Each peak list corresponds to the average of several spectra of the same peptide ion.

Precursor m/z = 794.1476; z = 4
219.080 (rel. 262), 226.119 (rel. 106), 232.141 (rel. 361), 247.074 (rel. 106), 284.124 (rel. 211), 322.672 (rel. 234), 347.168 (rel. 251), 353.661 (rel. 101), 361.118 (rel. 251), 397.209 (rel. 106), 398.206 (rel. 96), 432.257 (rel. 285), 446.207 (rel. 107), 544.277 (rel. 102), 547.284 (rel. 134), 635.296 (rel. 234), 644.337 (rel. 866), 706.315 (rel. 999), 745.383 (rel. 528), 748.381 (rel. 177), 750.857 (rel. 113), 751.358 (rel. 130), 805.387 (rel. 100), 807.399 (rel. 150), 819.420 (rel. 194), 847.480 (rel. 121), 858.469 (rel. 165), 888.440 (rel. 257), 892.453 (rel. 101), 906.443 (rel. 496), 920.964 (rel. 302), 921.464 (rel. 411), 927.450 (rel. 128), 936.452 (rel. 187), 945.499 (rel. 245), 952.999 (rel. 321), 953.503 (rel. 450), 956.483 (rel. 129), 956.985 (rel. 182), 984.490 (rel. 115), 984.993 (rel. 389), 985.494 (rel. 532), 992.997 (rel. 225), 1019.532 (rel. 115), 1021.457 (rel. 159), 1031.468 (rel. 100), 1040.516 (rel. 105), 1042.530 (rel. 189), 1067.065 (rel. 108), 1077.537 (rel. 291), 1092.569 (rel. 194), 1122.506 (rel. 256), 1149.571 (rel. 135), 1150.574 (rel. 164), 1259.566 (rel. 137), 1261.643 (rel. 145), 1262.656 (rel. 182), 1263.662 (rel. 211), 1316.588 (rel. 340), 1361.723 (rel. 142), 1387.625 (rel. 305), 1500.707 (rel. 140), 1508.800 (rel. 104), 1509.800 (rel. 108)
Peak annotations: y2 +GR = 232.14; y3 +D = 347.17; y6 +PFD = 706.32; y6²⁺ = 353.66; y7 +V = 805.39; y9 +DT = 1021.46; y10 +T = 1122.51; y11 +H = 1259.57; y12 +G = 1316.59; y13 +A = 1387.63; y14 +L = 1500.71; y14²⁺ = 750.86; y15²⁺ +L = 807.40; y17²⁺ +GL = 892.45; y18²⁺ +G = 920.96; y19²⁺ +A = 956.48; y20²⁺ +G = 984.99; b5 = 635.30; b6 +L = 748.38; b7 +A = 819.42; b8 +S = 906.44; b9 +I = 1019.53; y21-H2O²⁺ = 1040.52; b2-NH3 = 226.12; b8-H2O = 888.44; y14²⁺ iso1 = 751.36; y18²⁺ iso1 = 921.46; y19²⁺ iso1 = 956.99; y20²⁺ iso1 = 985.49
Best hit: NKFNMLASIGQ[+0.9840]GAGGLLLAGHTDTVPFDDGR (85%); or NKFN[+0.9840]MLASIGQGAGGLLLAGHTDTVPFDDGR (5%)
Calculated mass: 3172.5611 Da

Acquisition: This sample is of Escherichia coli origin. MS/MS fragmentation: HCD.